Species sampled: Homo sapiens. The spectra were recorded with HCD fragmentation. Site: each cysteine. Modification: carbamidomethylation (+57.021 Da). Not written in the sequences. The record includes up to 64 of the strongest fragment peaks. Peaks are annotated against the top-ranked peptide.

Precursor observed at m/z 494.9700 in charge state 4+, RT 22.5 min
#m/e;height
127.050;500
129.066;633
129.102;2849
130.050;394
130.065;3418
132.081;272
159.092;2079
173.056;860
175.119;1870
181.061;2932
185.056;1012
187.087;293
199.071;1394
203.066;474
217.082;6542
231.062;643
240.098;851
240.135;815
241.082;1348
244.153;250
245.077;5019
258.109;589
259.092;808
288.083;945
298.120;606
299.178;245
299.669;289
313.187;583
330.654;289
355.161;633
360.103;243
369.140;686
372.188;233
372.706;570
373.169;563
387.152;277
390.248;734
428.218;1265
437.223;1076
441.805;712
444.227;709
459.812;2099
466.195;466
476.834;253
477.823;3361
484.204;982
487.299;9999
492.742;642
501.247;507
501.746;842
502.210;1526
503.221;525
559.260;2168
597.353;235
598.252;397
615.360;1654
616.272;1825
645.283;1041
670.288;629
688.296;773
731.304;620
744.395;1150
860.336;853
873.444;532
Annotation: y1 = 175.12, y3 = 390.25, y4 = 487.30, y4²⁺ = 244.15, y5 = 615.36, y6 = 744.40, y6²⁺ = 372.71, y7 = 873.44, y7²⁺ = 437.22, y8²⁺ = 501.75, y9²⁺ = 559.26, y11²⁺ = 645.28, b2 = 245.08, b3 = 373.17, b3²⁺ = 187.09, b4 = 502.21, b5 = 688.30, b7 = 860.34, y5-H2O = 597.35, y5-H2O²⁺ = 299.18, y5-NH3²⁺ = 299.67, y7-H2O²⁺ = 428.22, y8-H2O²⁺ = 492.74, b3-H2O = 355.16, b4-H2O = 484.20, b5-H2O = 670.29, a2 = 217.08, int(GD) = 173.06, int(DD-CO) = 203.07, int(DD) = 231.06, int(EQ-H2O) = 240.10, int(EE-H2O) = 241.08, int(EQ) = 258.11, int(EE) = 259.09, int(GDD) = 288.08, int(PSK) = 313.19, int(DDE) = 360.10, int(EEQ-H2O) = 369.14, int(EEQ) = 387.15, int(KEW) = 444.23, int(KEWG) = 501.25, immonium W = 159.09
Peptide call: DEKEWGDDEEEQPSKR
Chance of being right: 0.90
Modified residues: none; Protein match: Spliceosome associated factor 3, U4/U6 recycling protein (SART3, Q15020); Position in protein: 629-644; Protein's organism: Homo sapiens; Neutral mass: 1975.851 Da